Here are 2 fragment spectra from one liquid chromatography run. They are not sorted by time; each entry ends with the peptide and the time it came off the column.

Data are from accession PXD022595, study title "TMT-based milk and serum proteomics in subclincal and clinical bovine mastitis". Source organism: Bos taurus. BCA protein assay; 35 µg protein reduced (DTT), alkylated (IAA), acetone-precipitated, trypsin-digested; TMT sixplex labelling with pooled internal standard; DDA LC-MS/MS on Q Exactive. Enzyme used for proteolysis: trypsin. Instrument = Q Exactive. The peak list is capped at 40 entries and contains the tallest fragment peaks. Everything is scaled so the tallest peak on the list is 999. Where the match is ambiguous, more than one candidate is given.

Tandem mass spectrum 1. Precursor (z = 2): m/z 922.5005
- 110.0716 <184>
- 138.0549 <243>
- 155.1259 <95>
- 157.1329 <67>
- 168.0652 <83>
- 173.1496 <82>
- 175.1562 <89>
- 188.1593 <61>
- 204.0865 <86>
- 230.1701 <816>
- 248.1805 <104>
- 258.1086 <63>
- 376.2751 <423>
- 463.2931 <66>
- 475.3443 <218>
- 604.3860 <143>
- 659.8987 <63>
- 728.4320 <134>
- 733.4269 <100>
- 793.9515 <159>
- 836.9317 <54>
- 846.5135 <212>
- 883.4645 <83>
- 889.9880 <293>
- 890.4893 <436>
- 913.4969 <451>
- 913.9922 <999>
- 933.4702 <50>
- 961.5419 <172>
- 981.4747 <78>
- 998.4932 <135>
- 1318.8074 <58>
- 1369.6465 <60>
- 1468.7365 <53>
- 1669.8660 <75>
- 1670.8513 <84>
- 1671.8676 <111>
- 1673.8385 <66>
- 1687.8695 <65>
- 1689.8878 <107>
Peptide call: QEMHK[+229.1629]DLEEVK[+229.1629] 99%
Peaks accounted for:
- y1, 376.2751
- y2, 475.3443
- y3, 604.3860
- y4, 733.4269
- y5, 846.5135
- y6, 961.5419
- y7, 1318.8074
- y7++, 659.8987
- y8++, 728.4320
- y9++, 793.9515
- b2, 258.1086
- b5, 883.4645
- b6, 998.4932
- b10, 1468.7365
- b6-NH3, 981.4747
- prec-H2O++, 913.4969
- prec-NH3++, 913.9922
- imm H, 110.0716
- tag ion, 230.1701
tR = 55.8 min

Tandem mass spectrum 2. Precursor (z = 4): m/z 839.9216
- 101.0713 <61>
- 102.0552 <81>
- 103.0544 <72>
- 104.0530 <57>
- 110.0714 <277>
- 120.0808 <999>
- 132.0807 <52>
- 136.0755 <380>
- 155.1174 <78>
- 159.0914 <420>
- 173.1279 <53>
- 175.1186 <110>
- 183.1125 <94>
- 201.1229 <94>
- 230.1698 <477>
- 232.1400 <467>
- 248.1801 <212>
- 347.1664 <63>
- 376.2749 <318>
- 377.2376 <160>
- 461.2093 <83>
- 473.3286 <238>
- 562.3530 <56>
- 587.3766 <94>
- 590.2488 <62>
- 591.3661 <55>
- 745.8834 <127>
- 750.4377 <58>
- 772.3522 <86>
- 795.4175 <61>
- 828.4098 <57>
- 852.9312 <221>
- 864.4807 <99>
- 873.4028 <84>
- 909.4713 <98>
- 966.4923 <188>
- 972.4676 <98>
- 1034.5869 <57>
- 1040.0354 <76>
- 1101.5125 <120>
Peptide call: [+229.1629]-FPLYNLGFGHDVDLNFLEVM[+15.9949]SLENN[+0.9840]GR 99%
Peaks accounted for:
- y1, 175.1186
- y2, 232.1400
- y3, 347.1664
- y4, 461.2093
- y5, 590.2488
- b1, 377.2376
- b3, 587.3766
- b4, 750.4377
- b5, 864.4807
- b7, 1034.5869
- b11++, 745.8834
- b12++, 795.4175
- b13++, 852.9312
- b14++, 909.4713
- b15++, 966.4923
- b16++, 1040.0354
- y7-H2O, 772.3522
- y8-CH4SO, 873.4028
- y9-CH4SO, 972.4676
- y10-CH4SO, 1101.5125
- internal SL-CO, 173.1279
- internal SL-H2O, 183.1125
- internal SL, 201.1229
- imm E, 102.0552
- imm M, 104.0530
- imm H, 110.0714
- imm F, 120.0808
- imm Y, 136.0755
- tag ion, 230.1698
tR = 105.2 min